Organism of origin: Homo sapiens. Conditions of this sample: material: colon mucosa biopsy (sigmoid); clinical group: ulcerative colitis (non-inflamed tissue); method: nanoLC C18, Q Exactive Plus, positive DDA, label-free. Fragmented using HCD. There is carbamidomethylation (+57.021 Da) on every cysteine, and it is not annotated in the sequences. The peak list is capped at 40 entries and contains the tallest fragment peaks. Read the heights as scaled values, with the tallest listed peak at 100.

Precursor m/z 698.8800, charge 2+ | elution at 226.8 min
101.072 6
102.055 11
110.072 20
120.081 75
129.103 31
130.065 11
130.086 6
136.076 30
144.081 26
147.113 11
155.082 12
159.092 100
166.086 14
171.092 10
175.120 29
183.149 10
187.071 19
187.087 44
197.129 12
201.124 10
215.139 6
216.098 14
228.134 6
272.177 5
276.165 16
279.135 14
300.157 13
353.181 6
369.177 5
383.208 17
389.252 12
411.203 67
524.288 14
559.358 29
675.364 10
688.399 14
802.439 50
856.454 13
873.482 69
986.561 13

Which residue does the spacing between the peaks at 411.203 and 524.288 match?
The gap amounts to 113.085; the matching residue is leucine or isoleucine (L/I) at residue mass 113.084.

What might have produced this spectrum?
[Gln->pyro-Glu]-QLWLANEGLITR
ID confidence: fairly high
Alternative assignments: n/a

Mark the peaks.
159.092: imm W, 873.482: y8, 411.203: b3, 802.439: y7, 559.358: y5, 175.120: y1, 187.071: int EG, 383.208: a3, 276.165: y2, 524.288: b4, 688.399: y6, 300.157: int EGL, 856.454: y8-NH3, 986.561: y9, 389.252: y3, 197.129: a2, 102.055: imm E, 101.072: imm Q, 215.139: int IT